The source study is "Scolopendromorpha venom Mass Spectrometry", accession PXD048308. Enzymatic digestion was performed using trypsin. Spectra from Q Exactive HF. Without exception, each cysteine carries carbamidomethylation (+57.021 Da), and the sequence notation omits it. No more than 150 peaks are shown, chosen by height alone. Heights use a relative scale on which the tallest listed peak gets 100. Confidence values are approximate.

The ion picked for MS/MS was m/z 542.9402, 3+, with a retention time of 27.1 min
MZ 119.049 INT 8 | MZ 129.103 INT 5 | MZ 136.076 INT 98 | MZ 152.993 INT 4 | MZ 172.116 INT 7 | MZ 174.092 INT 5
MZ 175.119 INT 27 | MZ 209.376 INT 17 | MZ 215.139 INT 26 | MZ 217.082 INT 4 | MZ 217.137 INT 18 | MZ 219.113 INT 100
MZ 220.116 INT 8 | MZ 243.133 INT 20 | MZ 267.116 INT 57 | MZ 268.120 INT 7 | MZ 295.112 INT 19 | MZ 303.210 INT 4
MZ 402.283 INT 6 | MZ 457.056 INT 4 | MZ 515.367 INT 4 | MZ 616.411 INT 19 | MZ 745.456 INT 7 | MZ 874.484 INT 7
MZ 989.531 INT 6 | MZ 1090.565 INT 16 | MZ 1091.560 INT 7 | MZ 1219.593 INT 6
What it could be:
  YMIETDEETIVKR - 0.99
Modified residues: none | Error: +1.0 ppm | Explained intensity: 66% | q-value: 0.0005 | Protein: SLPTX11 (A0A646QCQ6) | Precursor neutral mass: 1625.799 Da
Annotation:
136.076 immonium Y
175.119 y1
215.139 internal TI
217.082 internal TD
243.133 internal IE
267.116 a2
268.120 a2 isotope
295.112 b2
303.210 y2
402.283 y3
515.367 y4
616.411 y5
745.456 y6
874.484 y7
989.531 y8
1090.565 y9
1091.560 y9 isotope
1219.593 y10